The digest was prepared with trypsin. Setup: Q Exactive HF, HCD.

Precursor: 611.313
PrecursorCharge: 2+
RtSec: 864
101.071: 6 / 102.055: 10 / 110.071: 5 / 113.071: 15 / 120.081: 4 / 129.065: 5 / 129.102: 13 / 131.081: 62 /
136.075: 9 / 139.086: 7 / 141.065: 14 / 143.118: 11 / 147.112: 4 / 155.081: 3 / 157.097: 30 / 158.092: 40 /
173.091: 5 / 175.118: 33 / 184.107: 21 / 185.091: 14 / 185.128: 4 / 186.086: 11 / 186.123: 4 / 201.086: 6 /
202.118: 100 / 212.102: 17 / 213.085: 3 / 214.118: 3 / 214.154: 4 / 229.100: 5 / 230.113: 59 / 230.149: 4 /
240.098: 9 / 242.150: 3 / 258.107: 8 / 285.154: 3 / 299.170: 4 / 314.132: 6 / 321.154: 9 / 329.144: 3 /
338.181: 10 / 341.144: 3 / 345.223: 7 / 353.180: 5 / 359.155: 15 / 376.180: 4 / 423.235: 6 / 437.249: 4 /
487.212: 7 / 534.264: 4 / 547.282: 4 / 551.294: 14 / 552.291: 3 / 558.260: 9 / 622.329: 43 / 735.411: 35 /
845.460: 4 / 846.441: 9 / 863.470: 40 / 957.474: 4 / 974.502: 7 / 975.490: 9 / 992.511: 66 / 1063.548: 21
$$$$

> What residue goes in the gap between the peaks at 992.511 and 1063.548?
The separation is 71.037, consistent with alanine (A) at residue mass 71.037.

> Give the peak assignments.
175.12 y_1
338.18 y_2
437.25 y_3
551.29 y_4
622.33 y_5
735.41 y_6
863.47 y_7
992.51 y_8
1063.55 y_9
230.11 b_2
359.16 b_3
487.21 b_4
158.09 y_1-NH3
321.15 y_2-NH3
534.26 y_4-NH3
846.44 y_7-NH3
974.50 y_8-H2O
975.49 y_8-NH3
212.10 b_2-H2O
341.14 b_3-H2O
131.08 a_1
202.12 a_2
173.09 internal-AE-CO
185.13 internal-LA
186.09 internal-AN
186.12 internal-NV-CO
201.09 internal-AE
214.12 internal-NV
214.15 internal-QL-CO
240.10 internal-EQ-H2O
242.15 internal-QL
258.11 internal-EQ
285.15 internal-ANV
299.17 internal-LAN
329.14 internal-AEQ
101.07 imm(Q)
102.06 imm(E)
136.08 imm(Y)

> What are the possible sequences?
[Carbamidomethyl]-TAEQLANVYR
Reliability: 85%

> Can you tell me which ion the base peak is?
m/z 202.118: a_2, the first 2 residues (TA), charge 1+, minus CO.